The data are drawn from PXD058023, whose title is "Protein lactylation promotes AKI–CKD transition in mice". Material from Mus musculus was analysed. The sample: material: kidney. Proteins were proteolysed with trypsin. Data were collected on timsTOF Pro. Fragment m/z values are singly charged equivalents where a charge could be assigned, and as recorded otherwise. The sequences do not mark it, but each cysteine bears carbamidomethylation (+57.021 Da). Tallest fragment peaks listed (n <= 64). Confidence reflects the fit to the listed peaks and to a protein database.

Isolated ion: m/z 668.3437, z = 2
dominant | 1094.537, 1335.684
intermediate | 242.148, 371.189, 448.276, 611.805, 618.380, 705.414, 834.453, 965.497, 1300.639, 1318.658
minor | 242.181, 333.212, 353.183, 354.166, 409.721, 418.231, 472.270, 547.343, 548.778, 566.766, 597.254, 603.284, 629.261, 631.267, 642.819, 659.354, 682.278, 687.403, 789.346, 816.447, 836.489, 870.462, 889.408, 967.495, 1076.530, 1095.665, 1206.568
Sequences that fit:
  LQEMESAVK[hydroxyisobutyryl]SK [90%]
Mods: hydroxyisobutyrylation on K9
Formula: C56H98N14O21S
Precursor error: -1.7 ppm
Intensity explained: 85%
Bonds covered: 8 of 10
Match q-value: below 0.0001
Species: Mus musculus
Neutral mass: 1334.673 Da
Explained peaks:
| m/z | ion |
|---|---|
| 1335.684 | prec+ |
| 1094.537 | y9+ |
| 834.453 | y7+ |
| 965.497 | y8+ |
| 705.414 | y6+ |
| 611.805 | y10++ |
| 448.276 | y3+ |
| 371.189 | b3+ |
| 242.148 | b2+ |
| 618.380 | y5+ |
| 631.267 | b5+ |
| 547.343 | y4+ |
| 603.284 | y10-NH3++ |
| 816.447 | y7-H2O+ |
| 1076.530 | y9-H2O+ |
| 353.183 | b3-H2O+ |
| 789.346 | b7+ |
| 354.166 | b3-NH3+ |
| 687.403 | y6-H2O+ |